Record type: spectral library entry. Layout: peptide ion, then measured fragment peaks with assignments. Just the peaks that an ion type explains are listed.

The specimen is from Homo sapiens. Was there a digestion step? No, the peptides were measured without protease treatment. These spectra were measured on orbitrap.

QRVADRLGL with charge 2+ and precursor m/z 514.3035
112.09|0.016 "Imm-R-NH3"
132.10|0.059 "y1"
171.11|0.025 "y2-H2O"
189.12|0.039 "y2"
268.14|0.059 "b2-NH3"
285.17|0.030 "b2"
384.24|0.012 "b3"
438.24|0.011 "b4-NH3"
450.27|0.025 "y8(2+)"
458.31|0.068 "y4"
505.79|0.019 "p-NH3(2+)"
552.29|0.016 "b5-H2O"
553.27|0.014 "b5-NH3"
570.30|0.114 "b5"
573.34|0.030 "y5"
644.37|0.154 "y6"
698.41|0.023 "a6"
709.37|0.166 "b6-NH3"
726.40|0.091 "b6"
743.44|0.187 "y7"
822.46|0.024 "b7-NH3"
879.48|0.077 "b8-NH3"
882.52|0.027 "y8-NH3"
896.51|0.203 "b8"
1027.60|1.000 "p"
How sure: high

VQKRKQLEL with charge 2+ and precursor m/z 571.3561
132.10|0.086 "y1"
211.11|0.122 "b2-NH3"
228.13|0.177 "b2"
243.13|0.430 "y2-H2O"
375.74|0.173 "b6-H2O(2+)"
512.33|0.085 "b4"
541.36|0.068 "internal QKRK"
640.43|0.164 "b5"
740.49|0.136 "a6"
751.46|0.221 "b6-NH3"
768.48|0.489 "b6"
786.48|0.170 "y6"
853.57|1.000 "a7"
864.54|0.179 "b7-NH3"
881.57|0.558 "b7"
896.57|0.067 "y7-H2O"
914.58|0.654 "y7"
982.62|0.063 "a8"
993.59|0.159 "b8-NH3"
1010.61|0.752 "b8"
1024.63|0.258 "y8-H2O"
1042.64|0.375 "y8"
1141.70|0.871 "p"
How sure: high

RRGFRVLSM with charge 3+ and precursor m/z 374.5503
112.09|0.040 "Imm-R-NH3"
120.08|0.405 "Imm-F"
150.06|0.298 "y1"
157.11|0.042 "b2(2+)"
237.09|0.106 "y2"
377.73|0.094 "b6-H2O(2+)"
478.28|0.086 "b8-NH3(2+)"
656.37|0.662 "b5-NH3"
673.40|0.238 "b5"
755.44|0.708 "b6-NH3"
868.53|0.457 "b7-NH3"
972.59|0.201 "b8"
1121.64|1.000 "p"
How sure: high

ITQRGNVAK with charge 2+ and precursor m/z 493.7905
129.10|0.783 "y1-H2O"
130.09|0.338 "y1-NH3"
147.11|0.274 "y1"
187.14|0.082 "a2"
200.14|0.054 "y2-H2O"
201.12|0.029 "y2-NH3"
215.14|0.037 "b2"
218.15|0.166 "y2"
335.69|0.046 "b6(2+)"
385.22|0.028 "b7(2+)"
456.23|0.033 "internal QRGN"
499.30|0.039 "b4"
642.37|0.105 "a6"
670.36|0.745 "b6"
741.44|1.000 "a7"
769.43|0.308 "b7"
772.44|0.158 "y7"
812.48|0.325 "a8"
840.47|0.266 "b8"
856.46|0.058 "y8-NH3"
873.49|0.426 "y8"
How sure: high

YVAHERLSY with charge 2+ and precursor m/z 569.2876
110.07|0.583 "Imm-H"
136.08|1.000 "Imm-Y"
181.11|0.037 "internal AH-CO"
182.08|0.115 "y1"
209.10|0.087 "internal AH"
235.14|0.588 "a2"
263.14|0.137 "b2"
269.11|0.028 "y2"
438.22|0.069 "y7(2+)"
487.76|0.039 "y8(2+)"
494.25|0.046 "internal AHER"
538.30|0.121 "y4"
649.33|0.025 "y5-H2O"
667.34|0.350 "y5"
756.38|0.024 "b6"
804.40|0.870 "y6"
857.43|0.028 "y7-H2O"
875.44|0.904 "y7"
974.51|0.131 "y8"
How sure: high